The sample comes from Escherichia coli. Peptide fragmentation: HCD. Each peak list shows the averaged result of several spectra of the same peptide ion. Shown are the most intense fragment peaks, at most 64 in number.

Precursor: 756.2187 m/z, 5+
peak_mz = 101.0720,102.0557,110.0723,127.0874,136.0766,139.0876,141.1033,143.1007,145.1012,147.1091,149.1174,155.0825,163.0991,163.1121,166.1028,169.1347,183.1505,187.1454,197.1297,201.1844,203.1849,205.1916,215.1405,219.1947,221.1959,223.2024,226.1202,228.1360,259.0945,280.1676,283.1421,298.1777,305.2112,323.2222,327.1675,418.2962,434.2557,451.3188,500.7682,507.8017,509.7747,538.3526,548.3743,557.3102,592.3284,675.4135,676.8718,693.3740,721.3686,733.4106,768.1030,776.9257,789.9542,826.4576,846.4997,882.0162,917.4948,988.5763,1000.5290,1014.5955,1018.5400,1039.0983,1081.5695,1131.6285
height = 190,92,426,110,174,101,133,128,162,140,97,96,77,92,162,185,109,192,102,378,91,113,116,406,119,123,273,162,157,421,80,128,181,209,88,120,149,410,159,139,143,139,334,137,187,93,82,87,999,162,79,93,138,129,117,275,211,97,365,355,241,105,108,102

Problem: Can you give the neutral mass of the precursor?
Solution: In daltons, 3776.057, from (m/z − 1.00728) × 5.

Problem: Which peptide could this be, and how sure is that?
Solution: [iTRAQ8plex]-ESAEPVTIVSTGPQTNVALLLNSHPELHSK[iTRAQ8plex]
Estimated confidence: 99%

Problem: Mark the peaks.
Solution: y1 451.3188; y2 538.3526; y3 675.4135; y6 1014.5955; y6++ 507.8017; y9++ 676.8718; y10++ 733.4106; y11++ 789.9542; y12++ 846.4997; y13++ 882.0162; y15++ 988.5763; y16++ 1039.0983; y18+++ 768.1030; b1 434.2557; b3 592.3284; b4 721.3686; b6 917.4948; b7 1018.5400; b8 1131.6285; b7-H2O 1000.5290; a4 693.3740; internal GP-CO 127.0874; internal GP 155.0825; internal PV-CO 169.1347; internal TI-CO 187.1454; internal PV 197.1297; internal TI 215.1405; internal PQ 226.1202; internal LN 228.1360; internal PVT-H2O 280.1676; internal GPQ 283.1421; internal PVT 298.1777; internal PQT 327.1675; immonium Q 101.0720; immonium E 102.0557; immonium H 110.0723; intact tag 305.2112

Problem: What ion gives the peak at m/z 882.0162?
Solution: Peak at m/z 882.0162, assigned y13++: the last 13 residues (ALLLNSHPELHSK), charge 2+.